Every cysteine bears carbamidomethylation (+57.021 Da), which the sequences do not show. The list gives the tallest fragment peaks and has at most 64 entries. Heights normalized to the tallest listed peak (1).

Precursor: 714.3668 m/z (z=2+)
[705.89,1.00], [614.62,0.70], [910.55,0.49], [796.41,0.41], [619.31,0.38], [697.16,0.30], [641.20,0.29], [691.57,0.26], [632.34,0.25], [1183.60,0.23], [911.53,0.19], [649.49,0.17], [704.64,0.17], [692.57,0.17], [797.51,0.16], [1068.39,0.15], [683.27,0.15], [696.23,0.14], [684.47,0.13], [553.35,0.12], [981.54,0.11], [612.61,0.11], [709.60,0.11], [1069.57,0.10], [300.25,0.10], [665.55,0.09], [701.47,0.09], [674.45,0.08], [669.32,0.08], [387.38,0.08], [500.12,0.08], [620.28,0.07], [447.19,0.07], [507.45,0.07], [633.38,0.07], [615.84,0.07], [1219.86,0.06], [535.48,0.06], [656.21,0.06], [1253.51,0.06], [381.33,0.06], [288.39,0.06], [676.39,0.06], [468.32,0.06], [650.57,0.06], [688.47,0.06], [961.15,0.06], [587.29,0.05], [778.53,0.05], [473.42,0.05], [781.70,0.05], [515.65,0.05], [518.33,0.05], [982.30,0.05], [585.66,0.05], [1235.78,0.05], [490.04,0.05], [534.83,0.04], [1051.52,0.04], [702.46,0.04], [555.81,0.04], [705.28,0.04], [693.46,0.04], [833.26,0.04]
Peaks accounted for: 910.55 is y8 | 796.41 is y7 | 641.20 is y12^2+ | 632.34 is b6 | 1183.60 is y11 | 911.53 is y8 isotope | 797.51 is y7 isotope | 1068.39 is y10 | 981.54 is y9 | 612.61 is y5 | 709.60 is y6 | 1069.57 is y10 isotope | 701.47 is b7-H2O | 387.38 is y3 | 500.12 is b5-H2O | 447.19 is b4 | 633.38 is b6 isotope | 1253.51 is b12 | 288.39 is y2 | 778.53 is y7-H2O | 518.33 is b5 | 534.83 is y10^2+ | 1051.52 is y10-NH3 | 702.46 is b7-H2O isotope
Assignment: FPDSANSPPQVLR [99%]
Mods: none | Chemical formula: C63H98N18O20 | Calculated mass: 1426.7205 Da | Bond coverage: 11 of 12 | Precursor neutral mass: 1426.719 Da | Stretches of unproven order: P9-Q10

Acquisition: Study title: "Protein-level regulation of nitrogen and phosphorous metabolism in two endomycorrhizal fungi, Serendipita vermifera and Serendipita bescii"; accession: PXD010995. In terms of species, the sample is from Serendipita vermifera MAFF 305830. Conditions of this sample: method: 2D LC-MS/MS, LTQ Orbitrap. The protease used was trypsin. Fragment tolerance: 0.5 m/z.